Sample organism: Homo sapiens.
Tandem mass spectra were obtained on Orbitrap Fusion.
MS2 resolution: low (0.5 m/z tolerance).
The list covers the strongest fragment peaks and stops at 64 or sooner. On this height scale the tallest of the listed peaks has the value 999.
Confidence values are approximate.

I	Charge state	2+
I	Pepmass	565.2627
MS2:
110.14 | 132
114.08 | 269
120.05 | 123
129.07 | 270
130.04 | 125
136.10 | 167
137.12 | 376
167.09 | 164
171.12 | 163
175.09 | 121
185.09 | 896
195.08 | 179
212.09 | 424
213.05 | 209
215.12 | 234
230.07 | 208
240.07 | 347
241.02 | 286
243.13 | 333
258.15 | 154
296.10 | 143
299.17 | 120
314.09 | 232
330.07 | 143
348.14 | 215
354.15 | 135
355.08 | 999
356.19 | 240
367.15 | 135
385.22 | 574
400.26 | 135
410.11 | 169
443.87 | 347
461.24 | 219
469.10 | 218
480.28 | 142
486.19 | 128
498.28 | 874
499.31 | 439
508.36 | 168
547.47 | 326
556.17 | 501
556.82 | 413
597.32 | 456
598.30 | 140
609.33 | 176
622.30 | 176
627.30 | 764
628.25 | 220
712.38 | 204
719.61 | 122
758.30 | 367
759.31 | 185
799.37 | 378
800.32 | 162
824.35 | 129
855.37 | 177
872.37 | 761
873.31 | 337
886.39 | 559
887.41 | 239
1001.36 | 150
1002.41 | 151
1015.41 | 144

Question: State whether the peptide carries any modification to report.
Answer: Yes. To be listed: a heavy SILAC label on R9.

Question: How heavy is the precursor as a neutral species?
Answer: The neutral mass is 1128.511 Da, from (m/z − 1.00728) × 2.

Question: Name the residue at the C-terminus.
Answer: Arginine (R).

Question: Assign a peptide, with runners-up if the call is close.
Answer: QENMELAER[+10.0083]
Confidence: 99%

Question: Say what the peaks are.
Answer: 167.09 = y1-H2O, 185.09 = y1, 230.07 = a2, 240.07 = b2-H2O, 258.15 = b2, 296.10 = y2-H2O, 314.09 = y2, 354.15 = b3-H2O, 355.08 = b3-NH3, 356.19 = b3-NH3 M+1, 367.15 = y3-H2O, 385.22 = y3, 480.28 = y4-H2O, 486.19 = b4-NH3, 498.28 = y4, 556.17 = parent-H2O 2+, 609.33 = y5-H2O, 627.30 = y5, 628.25 = y5 M+1, 758.30 = y6, 759.31 = y6 M+1, 855.37 = y7-NH3, 872.37 = y7, 873.31 = y7 M+1, 1001.36 = y8